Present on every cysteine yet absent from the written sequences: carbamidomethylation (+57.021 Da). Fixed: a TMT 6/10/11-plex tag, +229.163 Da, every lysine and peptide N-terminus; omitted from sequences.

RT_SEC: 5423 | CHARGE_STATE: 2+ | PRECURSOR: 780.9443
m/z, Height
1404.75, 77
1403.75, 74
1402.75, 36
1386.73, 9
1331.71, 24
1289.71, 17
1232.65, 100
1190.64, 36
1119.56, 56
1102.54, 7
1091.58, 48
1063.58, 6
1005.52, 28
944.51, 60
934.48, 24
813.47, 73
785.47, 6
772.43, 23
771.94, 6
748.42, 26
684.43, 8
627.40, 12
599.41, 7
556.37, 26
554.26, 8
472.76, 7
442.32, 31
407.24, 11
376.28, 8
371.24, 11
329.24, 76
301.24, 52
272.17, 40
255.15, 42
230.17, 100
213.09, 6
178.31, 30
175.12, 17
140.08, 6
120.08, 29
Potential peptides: {"VLNAGEMFVVPR": "very high"}
PTMs: only the fixed ones
Formula: C68[13C]4H118N17[15N]O18S
Calculated monoisotopic mass: 1559.8697 Da
Matched intensity: 77%
Interpreted peaks: 175.12: y1, 272.17: y2, 371.24: y3, 748.42: y6, 934.48: y8, 1005.52: y9, 1119.56: y10, 1232.65: y11, 329.24: b1, 442.32: b2, 556.37: b3, 627.40: b4, 684.43: b5, 813.47: b6, 944.51: b7, 1091.58: b8, 1190.64: b9, 1289.71: b10, 255.15: y2-NH3, 1102.54: y10-NH3, 301.24: a1, 599.41: a4, 785.47: a6, 1063.58: a8, 771.94: precursor-H2O++, 772.43: precursor-NH3++, 120.08: F immonium, 230.17: cleaved tag

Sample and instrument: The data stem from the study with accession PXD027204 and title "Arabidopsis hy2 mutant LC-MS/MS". Taxonomy: Arabidopsis thaliana. Sample conditions: strain: Col-4; material: seedlings; genotype: wild type; medium: half-strength Murashige and Skoog, 1% sucrose, agar; fraction: 5. Protease for the digest: trypsin. The measurements used Orbitrap Fusion Lumos as the mass spectrometer and HCD for fragmentation.